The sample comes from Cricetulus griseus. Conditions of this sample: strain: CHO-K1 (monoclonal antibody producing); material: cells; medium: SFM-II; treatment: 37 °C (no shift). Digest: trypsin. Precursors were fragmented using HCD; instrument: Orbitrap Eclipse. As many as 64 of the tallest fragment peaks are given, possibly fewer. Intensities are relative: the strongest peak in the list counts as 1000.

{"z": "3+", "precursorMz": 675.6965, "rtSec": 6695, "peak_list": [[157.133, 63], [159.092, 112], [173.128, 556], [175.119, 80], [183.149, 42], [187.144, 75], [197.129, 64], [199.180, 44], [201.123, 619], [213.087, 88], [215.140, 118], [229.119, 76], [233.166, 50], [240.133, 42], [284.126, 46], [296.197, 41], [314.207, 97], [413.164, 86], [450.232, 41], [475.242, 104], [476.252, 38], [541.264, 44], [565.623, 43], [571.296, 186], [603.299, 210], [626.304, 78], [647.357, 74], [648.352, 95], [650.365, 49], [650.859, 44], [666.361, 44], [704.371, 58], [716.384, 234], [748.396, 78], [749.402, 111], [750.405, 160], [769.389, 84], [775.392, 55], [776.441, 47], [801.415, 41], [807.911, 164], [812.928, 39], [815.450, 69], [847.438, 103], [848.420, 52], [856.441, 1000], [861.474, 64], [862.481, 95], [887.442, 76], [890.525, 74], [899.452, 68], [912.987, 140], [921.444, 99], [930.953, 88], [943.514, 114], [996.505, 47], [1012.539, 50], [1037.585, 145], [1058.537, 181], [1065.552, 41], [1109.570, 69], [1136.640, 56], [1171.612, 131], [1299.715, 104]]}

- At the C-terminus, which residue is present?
  Arginine, R.

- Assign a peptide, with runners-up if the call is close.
  SLLPDAEKLDQVLQWNR
P(correct): 0.99

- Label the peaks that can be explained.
  159.092 W immonium, 173.128 a2, 175.119 y1, 201.123 b2, 213.087 int(PD), 229.119 int(LD), 284.126 int(PDA), 296.197 b3-H2O, 314.207 b3, 413.164 int(PDAE), 475.242 y3, 541.264 int(PDAEK), 571.296 y14^3, 603.299 y4, 650.365 y10^2, 716.384 y5, 750.405 y12^2, 807.911 y13^2, 815.450 y6, 847.438 y14-H2O^2, 856.441 y14^2, 912.987 y15^2, 943.514 y7, 1058.537 y8, 1065.552 b10-NH3, 1171.612 y9, 1299.715 y10